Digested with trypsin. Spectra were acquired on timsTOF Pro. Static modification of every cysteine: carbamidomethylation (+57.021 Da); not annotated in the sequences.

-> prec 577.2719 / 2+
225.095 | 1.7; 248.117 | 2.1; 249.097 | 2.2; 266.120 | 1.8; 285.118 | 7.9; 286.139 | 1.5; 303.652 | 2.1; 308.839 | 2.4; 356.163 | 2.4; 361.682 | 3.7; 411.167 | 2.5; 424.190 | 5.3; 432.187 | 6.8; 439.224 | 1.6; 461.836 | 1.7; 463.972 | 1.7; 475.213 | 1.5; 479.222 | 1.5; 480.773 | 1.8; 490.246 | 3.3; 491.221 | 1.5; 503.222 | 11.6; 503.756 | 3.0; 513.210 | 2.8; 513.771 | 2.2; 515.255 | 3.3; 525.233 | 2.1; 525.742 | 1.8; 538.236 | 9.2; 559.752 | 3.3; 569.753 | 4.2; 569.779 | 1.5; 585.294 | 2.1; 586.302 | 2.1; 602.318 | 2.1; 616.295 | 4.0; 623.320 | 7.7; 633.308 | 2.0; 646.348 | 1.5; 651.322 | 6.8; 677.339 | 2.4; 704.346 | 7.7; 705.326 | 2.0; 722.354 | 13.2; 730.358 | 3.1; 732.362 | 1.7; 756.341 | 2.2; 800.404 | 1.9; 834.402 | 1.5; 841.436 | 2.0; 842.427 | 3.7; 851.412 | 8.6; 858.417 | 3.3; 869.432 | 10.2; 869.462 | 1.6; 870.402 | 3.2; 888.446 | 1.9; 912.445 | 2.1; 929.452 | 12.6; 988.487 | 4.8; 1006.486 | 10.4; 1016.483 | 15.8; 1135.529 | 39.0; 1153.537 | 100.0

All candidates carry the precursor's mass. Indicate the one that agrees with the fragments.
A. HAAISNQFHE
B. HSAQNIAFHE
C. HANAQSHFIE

B: HSAQNIAFHE. Matches (b and y ions) = 8 for A, 16 for B and 3 for C.

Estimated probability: 99%
Peak labels: precursor+ = 1153.537 | y9+ = 1016.483 | b7+ = 722.354 | y8+ = 929.452 | y4+ = 503.222 | b9+ = 1006.486 | b8+ = 869.432 | b5+ = 538.236 | b8-H2O+ = 851.412 | y2+ = 285.118 | b7-H2O+ = 704.346 | y3+ = 432.187 | b6+ = 651.322 | b4+ = 424.190 | b9-H2O+ = 988.487 | b7++ = 361.682 | y7+ = 858.417 | y6+ = 730.358 | b9++ = 503.756 | b6-H2O+ = 633.308 | b7-NH3+ = 705.326 | a8+ = 841.436 | b2+ = 225.095